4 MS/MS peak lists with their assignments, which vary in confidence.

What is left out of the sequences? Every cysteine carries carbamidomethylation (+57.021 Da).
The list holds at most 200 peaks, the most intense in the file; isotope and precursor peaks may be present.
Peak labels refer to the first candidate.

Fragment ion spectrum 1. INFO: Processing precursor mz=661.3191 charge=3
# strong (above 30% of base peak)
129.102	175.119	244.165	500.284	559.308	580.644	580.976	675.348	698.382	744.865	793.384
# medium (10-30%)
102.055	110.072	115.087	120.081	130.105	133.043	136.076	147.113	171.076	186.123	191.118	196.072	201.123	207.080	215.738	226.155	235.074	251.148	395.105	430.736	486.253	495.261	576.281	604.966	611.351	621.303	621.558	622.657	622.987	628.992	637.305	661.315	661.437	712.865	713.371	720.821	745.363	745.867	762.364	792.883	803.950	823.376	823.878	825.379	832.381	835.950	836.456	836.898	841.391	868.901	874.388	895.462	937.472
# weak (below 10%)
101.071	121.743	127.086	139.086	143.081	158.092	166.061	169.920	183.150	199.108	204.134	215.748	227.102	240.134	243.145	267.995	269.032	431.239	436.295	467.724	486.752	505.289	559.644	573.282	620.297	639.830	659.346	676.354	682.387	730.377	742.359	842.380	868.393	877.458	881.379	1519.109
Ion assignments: no ion series assigned
Sequences that fit: no reliable match

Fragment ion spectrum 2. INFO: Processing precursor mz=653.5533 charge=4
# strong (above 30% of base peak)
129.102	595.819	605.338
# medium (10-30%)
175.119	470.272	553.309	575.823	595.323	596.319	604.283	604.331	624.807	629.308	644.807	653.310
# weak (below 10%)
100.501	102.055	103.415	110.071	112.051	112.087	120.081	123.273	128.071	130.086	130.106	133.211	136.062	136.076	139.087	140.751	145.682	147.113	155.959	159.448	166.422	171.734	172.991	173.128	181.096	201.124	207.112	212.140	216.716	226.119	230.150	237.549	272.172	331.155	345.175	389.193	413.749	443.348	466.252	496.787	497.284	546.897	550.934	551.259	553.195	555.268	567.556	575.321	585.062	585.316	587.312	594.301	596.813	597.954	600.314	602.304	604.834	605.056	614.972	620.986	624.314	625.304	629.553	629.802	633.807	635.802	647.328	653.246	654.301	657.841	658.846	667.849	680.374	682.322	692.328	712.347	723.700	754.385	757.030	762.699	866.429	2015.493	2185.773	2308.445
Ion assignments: no ion series assigned
Sequences that fit: unknown

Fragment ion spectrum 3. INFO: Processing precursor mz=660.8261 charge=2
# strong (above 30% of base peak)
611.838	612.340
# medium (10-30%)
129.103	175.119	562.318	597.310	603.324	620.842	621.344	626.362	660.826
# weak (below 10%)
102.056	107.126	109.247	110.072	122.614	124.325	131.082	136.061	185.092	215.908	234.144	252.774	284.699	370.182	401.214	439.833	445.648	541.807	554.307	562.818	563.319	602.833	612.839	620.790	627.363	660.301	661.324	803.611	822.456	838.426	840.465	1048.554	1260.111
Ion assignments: no ion series assigned
Sequences that fit: no reliable match

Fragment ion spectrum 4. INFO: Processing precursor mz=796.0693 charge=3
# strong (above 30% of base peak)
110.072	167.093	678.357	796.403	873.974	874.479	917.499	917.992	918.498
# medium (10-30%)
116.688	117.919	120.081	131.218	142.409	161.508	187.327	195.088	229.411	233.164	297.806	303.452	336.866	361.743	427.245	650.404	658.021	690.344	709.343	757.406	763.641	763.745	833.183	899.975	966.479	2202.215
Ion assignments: no ion series assigned
Sequences that fit: no reliable match

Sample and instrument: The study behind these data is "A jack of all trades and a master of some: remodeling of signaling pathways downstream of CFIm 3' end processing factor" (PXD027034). The material is from Homo sapiens. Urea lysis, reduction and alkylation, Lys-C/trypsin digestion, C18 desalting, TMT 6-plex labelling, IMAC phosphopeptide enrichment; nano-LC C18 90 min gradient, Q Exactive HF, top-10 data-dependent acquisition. Instrument of acquisition: Q Exactive HF.